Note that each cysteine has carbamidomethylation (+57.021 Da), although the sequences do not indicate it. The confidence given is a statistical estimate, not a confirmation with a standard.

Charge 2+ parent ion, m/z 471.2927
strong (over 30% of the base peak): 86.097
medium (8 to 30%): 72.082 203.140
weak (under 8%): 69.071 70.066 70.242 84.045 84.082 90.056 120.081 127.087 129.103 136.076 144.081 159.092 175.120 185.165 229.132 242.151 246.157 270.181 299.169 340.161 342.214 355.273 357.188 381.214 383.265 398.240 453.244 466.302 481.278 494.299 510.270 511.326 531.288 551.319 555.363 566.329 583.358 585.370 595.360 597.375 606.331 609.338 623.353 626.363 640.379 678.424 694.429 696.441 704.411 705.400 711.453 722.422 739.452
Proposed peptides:
* IGK[Carbamyl]QLGVIA, 0.80
* [Carbamyl]-IGKQLGVIA, 0.10
Too few site-determining ions to place the modification firmly.
Measured neutral mass: 940.571 Da
Marked peaks (first sequence): 86.097: immonium L/I, 72.082: immonium V, 203.140: y2, 640.379: b6, 722.422: b7-NH3, 623.353: b6-NH3, 90.056: y1, 739.452: b7, 711.453: a7, 583.358: b5, 342.214: b3, 453.244: b4-NH3, 357.188: int(GK[Carbamyl]Q), 270.181: int(LGV), 398.240: int(QLGV), 566.329: b5-NH3, 229.132: int(GK[Carbamyl]), 555.363: a5, 84.045: immonium Q-NH3, 383.265: int(LGVI), 299.169: int(QLG), 242.151: int(QL)

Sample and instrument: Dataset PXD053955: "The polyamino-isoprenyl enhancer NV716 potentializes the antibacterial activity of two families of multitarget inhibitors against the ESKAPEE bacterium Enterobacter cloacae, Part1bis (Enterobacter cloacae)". The material is from Enterobacter cloacae. Conditions of this sample: strain: ATCC 23355; material: cell lysate; extract: streptavidin enrichment of click-labelled proteins. The proteins underwent trypsin digestion. Data acquired on Q Exactive Plus. Fragments with a clear isotope pattern were recalculated as singly charged ions.